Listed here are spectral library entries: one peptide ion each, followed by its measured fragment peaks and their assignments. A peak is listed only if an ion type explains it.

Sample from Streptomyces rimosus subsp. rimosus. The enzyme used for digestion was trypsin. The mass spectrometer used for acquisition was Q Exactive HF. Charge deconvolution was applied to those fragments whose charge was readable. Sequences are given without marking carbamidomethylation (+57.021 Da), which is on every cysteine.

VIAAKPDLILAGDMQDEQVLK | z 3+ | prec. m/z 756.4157
157.134 7 = internal IA-CO
185.129 11 = internal IA
185.165 70 = a2
199.181 9 = internal LI-CO
200.139 10 = internal AK
213.087 8 = internal PD
213.160 38 = b2
227.176 7 = internal LI
228.135 7 = internal QV
242.151 7 = internal LAG
244.093 13 = internal QD
260.108 7 = internal MQ
260.198 22 = y2
284.199 20 = b3
326.171 22 = internal PDL
355.236 13 = b4
357.177 12 = internal EQV
359.268 12 = y3
373.136 10 = internal QDE
439.257 18 = internal PDLI
472.204 6 = internal DEQV
483.334 9 = b5
487.330 11 = y4
552.343 6 = internal PDLIL
616.370 18 = y5
731.399 35 = y6
808.496 75 = b8
842.435 17 = y7-NH3
859.457 36 = y7
921.580 100 = b9
990.497 25 = y8
1034.675 12 = b10
1105.518 23 = y9
1144.540 8 = y10-H2O
1162.543 90 = y10
1233.579 49 = y11
1346.673 19 = y12
Chance of being right: 0.99